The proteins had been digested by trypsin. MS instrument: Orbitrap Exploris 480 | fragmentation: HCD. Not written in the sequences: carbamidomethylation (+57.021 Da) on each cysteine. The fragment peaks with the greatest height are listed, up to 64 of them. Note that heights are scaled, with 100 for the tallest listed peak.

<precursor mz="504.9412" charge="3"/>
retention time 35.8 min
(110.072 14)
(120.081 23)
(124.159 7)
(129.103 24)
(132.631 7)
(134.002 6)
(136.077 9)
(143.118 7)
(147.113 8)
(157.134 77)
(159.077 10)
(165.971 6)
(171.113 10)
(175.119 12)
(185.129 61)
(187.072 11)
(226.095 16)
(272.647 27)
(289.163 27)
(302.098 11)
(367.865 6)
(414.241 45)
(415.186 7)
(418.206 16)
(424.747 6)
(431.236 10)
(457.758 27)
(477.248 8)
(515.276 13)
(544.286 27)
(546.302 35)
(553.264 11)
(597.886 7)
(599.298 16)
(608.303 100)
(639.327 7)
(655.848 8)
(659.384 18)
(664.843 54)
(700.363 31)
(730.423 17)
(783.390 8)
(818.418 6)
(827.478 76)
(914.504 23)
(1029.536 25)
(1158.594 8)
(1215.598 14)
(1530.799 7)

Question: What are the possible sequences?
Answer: IALGEDSPAIKENR (prob. 0.99)

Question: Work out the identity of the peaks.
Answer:
- y11^2, 608.30
- a2, 157.13
- y7, 827.48
- b2, 185.13
- y12^2, 664.84
- y7^2, 414.24
- y4, 546.30
- y13^2, 700.36
- y2, 289.16
- y8^2, 457.76
- y9, 1029.54
- y8, 914.50
- y5, 659.38
- y6, 730.42
- y3, 418.21
- b6, 599.30
- y11, 1215.60
- y9^2, 515.28
- y1, 175.12
- GED internal, 302.10
- GE internal, 187.07
- LG internal, 171.11
- GE-CO internal, 159.08
- y12-H2O^2, 655.85
- b8, 783.39
- LG-CO internal, 143.12
- LGED internal, 415.19

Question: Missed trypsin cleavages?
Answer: Missed cleavages: 1; C-terminal to K11.